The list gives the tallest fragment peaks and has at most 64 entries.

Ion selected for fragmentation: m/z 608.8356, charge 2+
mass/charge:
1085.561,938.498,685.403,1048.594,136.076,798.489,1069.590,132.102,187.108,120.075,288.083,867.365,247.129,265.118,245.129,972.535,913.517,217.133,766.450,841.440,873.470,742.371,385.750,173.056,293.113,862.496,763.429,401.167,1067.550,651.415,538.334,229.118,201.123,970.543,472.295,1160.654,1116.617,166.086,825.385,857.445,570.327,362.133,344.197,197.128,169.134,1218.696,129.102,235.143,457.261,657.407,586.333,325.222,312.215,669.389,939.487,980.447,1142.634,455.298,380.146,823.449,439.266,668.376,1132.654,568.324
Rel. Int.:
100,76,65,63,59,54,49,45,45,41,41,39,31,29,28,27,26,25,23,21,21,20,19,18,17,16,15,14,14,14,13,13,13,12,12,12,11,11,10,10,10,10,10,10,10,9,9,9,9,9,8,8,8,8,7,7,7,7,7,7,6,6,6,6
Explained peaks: y1 +L at 132.10, y2 +D at 247.13, y8 at 873.47, y9 +V at 972.54, y10 +P at 1069.59, b2 +FP at 245.13, b3 +V at 344.20, b4 +K at 472.30, b5 +N at 586.33, b6 +V at 685.40, b7 +I at 798.49, b8 +D at 913.52, b8²⁺ at 457.26, b9 +G at 970.54, b10 +D at 1085.56, y2-H2O at 229.12, y4-H2O at 401.17, b5-H2O at 568.32, b6-NH3 at 668.38, b10-H2O at 1067.55, a2 at 217.13, a6 at 657.41, internal PV-CO at 169.13, internal DG at 173.06, internal PV at 197.13, internal DGD at 288.08, internal PVK at 325.22, internal PVKN at 439.27, internal KNVI at 455.30, internal PVKNV at 538.33, internal PVKNVI at 651.42
Proposed peptides: {"FPVKNVIDGDL": 0.99}
Cleavages seen: 10 of 10; From protein: Splicing factor 3B subunit 3 (SF3B3, Q15393); Protein positions: 1168-1178; Organism: Homo sapiens; Residues whose order the peaks leave open: none

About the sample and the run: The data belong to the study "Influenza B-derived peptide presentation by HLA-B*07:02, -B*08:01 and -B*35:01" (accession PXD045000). The specimen is from Homo sapiens. Recorded for this sample: strain: C1R.B*35:01; material: B-lymphoblastoid cells; genotype: transfected with HLA-B*35:01; treatment: uninfected; extract: HLA class I peptides immunopurified with W6/32 antibody; fraction: pool 4. A protease was not used on the sample before the peptides were measured. Data acquired on Q Exactive.